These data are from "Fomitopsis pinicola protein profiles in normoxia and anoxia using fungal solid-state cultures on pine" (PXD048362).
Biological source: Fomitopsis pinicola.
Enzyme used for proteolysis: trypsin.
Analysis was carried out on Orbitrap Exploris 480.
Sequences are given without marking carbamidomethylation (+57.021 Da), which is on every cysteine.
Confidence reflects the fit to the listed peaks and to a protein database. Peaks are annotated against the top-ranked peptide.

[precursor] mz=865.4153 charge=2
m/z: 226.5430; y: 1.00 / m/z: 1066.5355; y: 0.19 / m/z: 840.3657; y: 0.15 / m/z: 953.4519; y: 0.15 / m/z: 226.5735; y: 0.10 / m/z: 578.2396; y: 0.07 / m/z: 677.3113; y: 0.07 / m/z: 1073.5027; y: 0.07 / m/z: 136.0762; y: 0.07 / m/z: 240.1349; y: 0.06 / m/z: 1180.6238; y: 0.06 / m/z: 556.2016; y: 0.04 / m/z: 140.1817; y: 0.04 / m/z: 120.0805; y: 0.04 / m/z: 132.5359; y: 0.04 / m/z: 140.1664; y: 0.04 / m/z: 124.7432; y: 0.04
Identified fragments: y5 (578.2396), y6 (677.3113), y7 (840.3657), y8 (953.4519), y9 (1066.5355), imm(F) (120.0805), imm(Y) (136.0762)
What it could be:
  FSNSDIIIYVGCGER - 0.90
Formula: C75H116N20O25S
Monoisotopic mass: 1728.8141 Da
Precursor error: +1.1 ppm
Explained intensity: 33%
Cleavages seen: 5 of 14
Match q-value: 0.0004
Measured neutral mass: 1728.816 Da
Residues the ladder does not order: F1-I6, G11-R15